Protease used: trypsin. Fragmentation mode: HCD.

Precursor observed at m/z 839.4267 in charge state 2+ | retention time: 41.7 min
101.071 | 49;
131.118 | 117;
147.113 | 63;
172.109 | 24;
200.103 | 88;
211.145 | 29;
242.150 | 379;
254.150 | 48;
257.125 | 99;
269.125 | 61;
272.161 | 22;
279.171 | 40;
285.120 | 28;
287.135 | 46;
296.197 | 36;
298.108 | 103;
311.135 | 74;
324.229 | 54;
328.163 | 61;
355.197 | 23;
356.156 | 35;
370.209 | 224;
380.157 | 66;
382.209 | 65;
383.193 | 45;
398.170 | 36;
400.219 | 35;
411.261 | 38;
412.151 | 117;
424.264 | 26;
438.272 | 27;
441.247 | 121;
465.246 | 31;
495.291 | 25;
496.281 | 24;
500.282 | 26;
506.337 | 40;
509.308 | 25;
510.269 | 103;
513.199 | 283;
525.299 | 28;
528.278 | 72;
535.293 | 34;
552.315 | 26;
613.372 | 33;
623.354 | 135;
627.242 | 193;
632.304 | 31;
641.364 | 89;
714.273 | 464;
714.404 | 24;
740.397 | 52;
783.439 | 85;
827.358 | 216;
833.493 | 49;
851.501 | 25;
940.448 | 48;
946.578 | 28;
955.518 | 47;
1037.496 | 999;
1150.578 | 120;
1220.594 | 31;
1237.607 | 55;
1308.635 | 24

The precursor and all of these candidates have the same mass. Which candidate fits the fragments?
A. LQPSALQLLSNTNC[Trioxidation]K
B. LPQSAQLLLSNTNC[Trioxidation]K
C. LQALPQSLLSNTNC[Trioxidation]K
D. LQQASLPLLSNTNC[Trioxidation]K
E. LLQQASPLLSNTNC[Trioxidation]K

Answer: D
How many b and y ions does each candidate match? 10 for A, 10 for B, 10 for C, 17 for D and 11 for E.

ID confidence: 90%
Identified fragments: 101.071 = imm. Q | 147.113 = y1 | 172.109 = QA-CO internal | 200.103 = QA internal | 211.145 = LP internal | 242.150 = b2 | 254.150 = ASL-H2O internal | 257.125 = QQ internal | 269.125 = QAS-H2O internal | 272.161 = ASL internal | 287.135 = QAS internal | 298.108 = y2 | 324.229 = LPL internal | 328.163 = QQA internal | 370.209 = b3 | 400.219 = QASL internal | 411.261 = SLPL internal | 412.151 = y3 | 441.247 = b4 | 500.282 = a5 | 510.269 = b5-H2O | 513.199 = y4 | 528.278 = b5 | 613.372 = a6 | 623.354 = b6-H2O | 627.242 = y5 | 641.364 = b6 | 714.273 = y6 | 827.358 = y7 | 833.493 = b8-H2O | 851.501 = b8 | 940.448 = y8 | 946.578 = b9-H2O | 1037.496 = y9 | 1150.578 = y10 | 1220.594 = y11-NH3 | 1237.607 = y11